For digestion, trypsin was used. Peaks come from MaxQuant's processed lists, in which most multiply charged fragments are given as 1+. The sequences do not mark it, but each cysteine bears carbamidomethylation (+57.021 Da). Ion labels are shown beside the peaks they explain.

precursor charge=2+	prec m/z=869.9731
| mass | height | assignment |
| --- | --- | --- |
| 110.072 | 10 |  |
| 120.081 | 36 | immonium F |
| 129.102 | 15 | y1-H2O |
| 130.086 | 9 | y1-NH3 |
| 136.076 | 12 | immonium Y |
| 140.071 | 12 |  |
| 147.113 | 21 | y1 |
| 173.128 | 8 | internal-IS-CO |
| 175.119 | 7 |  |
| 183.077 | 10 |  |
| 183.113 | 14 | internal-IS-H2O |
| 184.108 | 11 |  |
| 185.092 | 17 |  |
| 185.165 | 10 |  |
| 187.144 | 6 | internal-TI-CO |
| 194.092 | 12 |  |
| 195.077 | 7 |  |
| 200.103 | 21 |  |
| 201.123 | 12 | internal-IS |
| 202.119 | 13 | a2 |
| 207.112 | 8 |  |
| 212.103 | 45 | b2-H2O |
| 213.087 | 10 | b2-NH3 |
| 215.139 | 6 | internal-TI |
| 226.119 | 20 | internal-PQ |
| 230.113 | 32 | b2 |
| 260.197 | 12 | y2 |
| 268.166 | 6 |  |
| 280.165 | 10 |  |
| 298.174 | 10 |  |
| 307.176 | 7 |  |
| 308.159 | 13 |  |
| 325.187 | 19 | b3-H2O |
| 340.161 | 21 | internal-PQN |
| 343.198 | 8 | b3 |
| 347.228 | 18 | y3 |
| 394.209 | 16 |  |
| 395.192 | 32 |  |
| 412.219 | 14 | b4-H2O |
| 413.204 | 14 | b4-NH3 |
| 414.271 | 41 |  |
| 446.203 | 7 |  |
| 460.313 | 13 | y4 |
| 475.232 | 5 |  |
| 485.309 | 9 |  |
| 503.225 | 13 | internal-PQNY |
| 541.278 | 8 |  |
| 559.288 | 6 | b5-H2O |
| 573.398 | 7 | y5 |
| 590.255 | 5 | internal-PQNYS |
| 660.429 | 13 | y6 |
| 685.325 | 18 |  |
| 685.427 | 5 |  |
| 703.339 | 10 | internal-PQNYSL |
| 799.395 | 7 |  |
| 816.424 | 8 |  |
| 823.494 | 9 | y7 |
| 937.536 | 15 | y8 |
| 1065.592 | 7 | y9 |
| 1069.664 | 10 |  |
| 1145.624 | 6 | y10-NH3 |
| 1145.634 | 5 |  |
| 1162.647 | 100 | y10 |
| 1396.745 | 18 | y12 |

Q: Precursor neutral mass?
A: 1737.932 Da, where the mass equals 2 times (m/z − 1.00728).

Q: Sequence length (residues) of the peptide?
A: It has 15 residues.

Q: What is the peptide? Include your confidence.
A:
#1 QTISFPQNYSLLSLK - 0.99